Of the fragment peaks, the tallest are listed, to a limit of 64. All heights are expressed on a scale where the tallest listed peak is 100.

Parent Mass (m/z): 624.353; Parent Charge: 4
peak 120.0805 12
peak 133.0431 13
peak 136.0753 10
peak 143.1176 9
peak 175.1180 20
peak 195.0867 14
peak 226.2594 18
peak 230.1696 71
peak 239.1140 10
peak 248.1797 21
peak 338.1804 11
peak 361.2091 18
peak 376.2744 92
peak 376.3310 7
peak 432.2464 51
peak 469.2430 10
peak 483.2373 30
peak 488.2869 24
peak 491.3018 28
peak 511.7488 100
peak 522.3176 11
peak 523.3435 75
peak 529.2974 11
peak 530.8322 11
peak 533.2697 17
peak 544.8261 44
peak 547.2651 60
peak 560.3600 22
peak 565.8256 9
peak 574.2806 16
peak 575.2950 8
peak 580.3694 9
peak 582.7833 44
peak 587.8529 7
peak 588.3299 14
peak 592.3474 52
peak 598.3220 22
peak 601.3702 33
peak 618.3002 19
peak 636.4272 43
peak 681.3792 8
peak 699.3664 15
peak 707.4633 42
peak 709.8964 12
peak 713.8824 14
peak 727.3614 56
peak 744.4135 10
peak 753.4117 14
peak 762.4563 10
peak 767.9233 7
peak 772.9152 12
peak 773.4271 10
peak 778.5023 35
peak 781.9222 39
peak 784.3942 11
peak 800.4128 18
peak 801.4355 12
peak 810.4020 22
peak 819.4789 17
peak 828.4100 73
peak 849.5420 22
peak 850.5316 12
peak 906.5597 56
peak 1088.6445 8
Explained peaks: 376.2744 -> y1 +K[TMT6plex], 491.3018 -> y2 +D, 592.3474 -> y3 +T, 762.4563 -> y5 +GL, 819.4789 -> y6 +G, 488.2869 -> b6(2+), 1088.6445 -> b7 +I, 544.8261 -> b7(2+), 601.3702 -> b8(2+) +I, 681.3792 -> b9(2+) +C[Carbamidomethyl], 709.8964 -> b10(2+) +G, 753.4117 -> b11(2+) +S, 781.9222 -> b12(2+) +G, 744.4135 -> b11-H2O(2+), 772.9152 -> b12-H2O(2+), 133.0431 -> imm C(cam), 230.1696 -> intact tag
Sequence: [TMT6plex]-H[Carbamidomethyl]RPQVAIIC[Carbamidomethyl]GSGLGGLTDK[TMT6plex]
Reliability: likely, 70%

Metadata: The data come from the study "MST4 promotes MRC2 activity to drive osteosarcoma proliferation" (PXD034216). Source species: Homo sapiens. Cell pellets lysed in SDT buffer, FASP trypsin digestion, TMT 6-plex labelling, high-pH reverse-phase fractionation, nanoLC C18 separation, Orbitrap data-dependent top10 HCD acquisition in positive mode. Experimental condition: strain: SaOS-2; material: osteosarcoma cells; tmt mix: MST4 overexpression and empty vector control, three replicates each. Digestion: trypsin. How were the spectra acquired? On Orbitrap Fusion, using HCD.